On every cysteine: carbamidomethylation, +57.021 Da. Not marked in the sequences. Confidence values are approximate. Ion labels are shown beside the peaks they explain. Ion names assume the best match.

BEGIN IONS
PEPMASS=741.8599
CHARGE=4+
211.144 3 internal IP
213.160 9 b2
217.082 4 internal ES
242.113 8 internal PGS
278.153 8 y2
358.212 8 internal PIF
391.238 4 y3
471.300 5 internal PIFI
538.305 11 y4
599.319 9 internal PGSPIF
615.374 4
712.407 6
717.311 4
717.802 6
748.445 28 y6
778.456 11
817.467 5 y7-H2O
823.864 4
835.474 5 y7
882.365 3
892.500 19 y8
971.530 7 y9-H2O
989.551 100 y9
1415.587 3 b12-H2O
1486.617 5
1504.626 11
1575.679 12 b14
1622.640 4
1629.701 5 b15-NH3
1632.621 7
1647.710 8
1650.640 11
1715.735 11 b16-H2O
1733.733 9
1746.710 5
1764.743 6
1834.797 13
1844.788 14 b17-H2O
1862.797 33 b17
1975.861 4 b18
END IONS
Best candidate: VLSEDNFESLYNAAASEIPGSPIFIMK plus a sodium ion in place of a proton (+21.982 Da), site not determined - possible
Neutral mass: 2963.410 Da

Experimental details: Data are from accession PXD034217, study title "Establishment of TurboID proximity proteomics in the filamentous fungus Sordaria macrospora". Organism: Sordaria macrospora. The digestion used trypsin. Acquired on Q Exactive HF. Fragment m/z values are singly charged equivalents where a charge could be assigned, and as recorded otherwise.